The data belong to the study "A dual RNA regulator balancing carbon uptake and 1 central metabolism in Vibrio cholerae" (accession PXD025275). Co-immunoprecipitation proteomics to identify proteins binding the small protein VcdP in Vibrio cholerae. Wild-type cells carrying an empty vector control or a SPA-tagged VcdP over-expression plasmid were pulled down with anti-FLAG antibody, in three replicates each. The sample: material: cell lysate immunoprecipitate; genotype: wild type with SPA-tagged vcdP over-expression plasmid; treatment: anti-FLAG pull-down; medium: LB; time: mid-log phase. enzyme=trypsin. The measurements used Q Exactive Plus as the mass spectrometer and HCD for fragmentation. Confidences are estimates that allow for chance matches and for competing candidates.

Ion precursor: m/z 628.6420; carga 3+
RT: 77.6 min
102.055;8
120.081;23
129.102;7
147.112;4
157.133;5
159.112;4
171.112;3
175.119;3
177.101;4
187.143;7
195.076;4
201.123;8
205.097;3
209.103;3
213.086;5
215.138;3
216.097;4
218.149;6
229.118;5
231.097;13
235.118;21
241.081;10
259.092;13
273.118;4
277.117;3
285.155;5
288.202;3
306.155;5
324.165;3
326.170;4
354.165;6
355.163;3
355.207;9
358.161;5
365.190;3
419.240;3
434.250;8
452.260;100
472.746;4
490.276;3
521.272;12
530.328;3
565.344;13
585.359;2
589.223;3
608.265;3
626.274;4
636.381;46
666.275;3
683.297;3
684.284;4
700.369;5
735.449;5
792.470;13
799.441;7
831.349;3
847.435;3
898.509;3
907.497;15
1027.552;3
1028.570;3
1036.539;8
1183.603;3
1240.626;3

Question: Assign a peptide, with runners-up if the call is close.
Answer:
1) EELGNTGFEDGVAIPHAK - very high

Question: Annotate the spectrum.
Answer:
452.260 → y4
636.381 → y6
120.081 → F immonium
235.118 → int(PH)
907.497 → y9
792.470 → y8
231.097 → a2
259.092 → b2
565.344 → y5
241.081 → b2-H2O
355.207 → y3
102.055 → a1
1036.539 → y10
201.123 → y2-NH3
434.250 → y4-H2O
129.102 → y1-H2O
354.165 → b3-H2O
218.149 → y2
306.155 → int(PHA)
735.449 → y7
285.155 → int(LGN)
626.274 → b6-H2O
684.284 → b7-NH3
147.112 → y1
216.097 → int(NT)
177.101 → int(GF-CO)
273.118 → int(GNT)
1240.626 → y12
205.097 → int(GF)
683.297 → b7-H2O
831.349 → b8-NH3
171.112 → int(LG)
277.117 → int(FE)
1183.603 → y11
209.103 → int(HA)
419.240 → int(AIPH)

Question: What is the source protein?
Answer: protein-N(pi)-phosphohistidine--D-fructose phosphotransferase (VC_1826, Q9KR21), residues 51 to 68.

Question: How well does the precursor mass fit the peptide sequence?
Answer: The deviation from the calculated m/z of 628.6426 is -1.0 ppm.

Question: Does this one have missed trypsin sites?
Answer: No missed sites.